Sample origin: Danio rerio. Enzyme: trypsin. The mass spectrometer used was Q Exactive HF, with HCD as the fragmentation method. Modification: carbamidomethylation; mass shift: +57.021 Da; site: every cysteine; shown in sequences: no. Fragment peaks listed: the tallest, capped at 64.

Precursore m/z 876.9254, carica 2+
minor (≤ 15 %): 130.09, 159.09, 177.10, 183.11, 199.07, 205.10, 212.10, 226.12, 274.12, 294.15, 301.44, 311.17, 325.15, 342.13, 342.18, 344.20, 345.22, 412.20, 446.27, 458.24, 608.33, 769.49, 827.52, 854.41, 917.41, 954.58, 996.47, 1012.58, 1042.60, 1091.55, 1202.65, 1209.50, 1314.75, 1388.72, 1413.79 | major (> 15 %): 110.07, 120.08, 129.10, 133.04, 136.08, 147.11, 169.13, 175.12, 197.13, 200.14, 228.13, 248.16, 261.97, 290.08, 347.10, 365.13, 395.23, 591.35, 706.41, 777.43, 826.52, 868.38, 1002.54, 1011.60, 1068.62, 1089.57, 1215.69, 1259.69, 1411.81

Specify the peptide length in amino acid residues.
15 residues long.

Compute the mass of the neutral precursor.
1751.836 Da, from (m/z − 1.00728) × 2.

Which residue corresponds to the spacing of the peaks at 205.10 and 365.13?
gap=160.03; residue=cysteine (C) with carbamidomethylation; residue mass=160.03

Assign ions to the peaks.
y5+	591.35
y8+	1002.54
y9+	1089.57
immonium F	120.08
immonium C(cam)	133.04
y11+	1259.69
y6+	777.43
internal CEG	347.10
y3+	395.23
y1-H2O+	129.10
b3+	365.13
y1+	147.11
y2+	248.16
a2+	177.10
internal PQW	412.20
b2+	205.10
immonium W	159.09
y12+	1388.72
internal PVF	344.20
y1-NH3+	130.09

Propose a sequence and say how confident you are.
- GFCEGLSPQWPVFTK (99%)
Likely co-fragmented peptide: NLNPVFGGQGPLLTGLR, 2+, precursor 876.99. Ions: y1+ 175.12, b2+ 228.13, b3+ 342.18, y3+ 345.22, y4+ 446.27, y7+ 769.49, y9+ 954.58, y10+ 1011.60, y11+ 1068.62, y12+ 1215.69, y13+ 1314.75, y14+ 1411.81